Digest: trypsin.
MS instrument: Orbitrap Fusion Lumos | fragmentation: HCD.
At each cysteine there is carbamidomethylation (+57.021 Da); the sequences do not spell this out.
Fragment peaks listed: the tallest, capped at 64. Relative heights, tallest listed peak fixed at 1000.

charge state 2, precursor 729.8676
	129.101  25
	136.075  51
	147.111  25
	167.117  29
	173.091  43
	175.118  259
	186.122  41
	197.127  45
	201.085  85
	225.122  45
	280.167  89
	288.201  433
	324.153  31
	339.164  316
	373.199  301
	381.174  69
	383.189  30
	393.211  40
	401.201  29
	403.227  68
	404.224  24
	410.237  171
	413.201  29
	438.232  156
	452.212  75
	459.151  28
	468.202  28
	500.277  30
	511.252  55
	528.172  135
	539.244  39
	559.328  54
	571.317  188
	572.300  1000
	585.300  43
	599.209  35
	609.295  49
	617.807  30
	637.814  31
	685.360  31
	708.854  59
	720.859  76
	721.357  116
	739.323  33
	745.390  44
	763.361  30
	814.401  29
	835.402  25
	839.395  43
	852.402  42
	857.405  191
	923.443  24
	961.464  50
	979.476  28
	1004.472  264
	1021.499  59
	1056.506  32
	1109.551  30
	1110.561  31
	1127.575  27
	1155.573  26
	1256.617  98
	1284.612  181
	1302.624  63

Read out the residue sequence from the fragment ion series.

Precursor m/z 729.8676 at 2+ works out to 1457.721 Da neutral mass.

y ladder, starting at 19.018 for water plus a proton, read from the C-terminus:
y1 175.118: +156.100 = R
y3 403.227: +228.109 = a gap that may be D + L/I, or E + V, or M + P (this step gives no order)
y4 559.328: +156.101 = R
y 745.390: +186.062 = a gap that may be W, or A + D, or E + G (this step gives no order)
y 1021.499: +276.109 = a gap that may be E + F (this step gives no order)
Last y ion to MH+: 437.23 = a gap, left open

b-ion series, N-terminus onward, starting at 1.007 (a proton):
b 225.122: +224.115 = a gap, left open
b 339.164: +114.042 = N
b 438.232: +99.068 = V
b 585.300: +147.068 = F
b 1056.506: +471.206 = a gap, left open
b 1155.573: +99.067 = V
b 1284.612: +129.039 = E
Gap from the last b ion to MH+ - H2O: 156.11 = R

Joining the ladders at b 585.300 and y 745.390: 129.05 = E

Together the steps give [224.115 Da]NVFE[186.062 Da]RVER, with each open stretch written as its mass.

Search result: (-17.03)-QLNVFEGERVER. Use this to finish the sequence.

(-17.03)-QL accounts for the 224.115 gap (calc. 224.116).
GE accounts for the 186.062 gap (calc. 186.064).
The peptide's calculated mass is 1457.726 Da.

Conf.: 0.99
Ion assignments: y1 +R 175.118; y3 +VE 403.227; y4 +R 559.328; y6 +GE 745.390; y6^2 373.199; y8 +FE 1021.499; y8^2 511.252; y10^2 +NV 617.807; b2 +(-17.03)-QL 225.122; b3 +N 339.164; b4 +V 438.232; b5 +F 585.300; b9 1056.506; b10 +V 1155.573; b11 +E 1284.612; y7-17 857.405; y8-17 1004.472; y10-17^2 609.295; a2 197.127; a4 410.237; a10 1127.575; a11 1256.617; precursor-18^2 720.859; precursor-17^2 721.357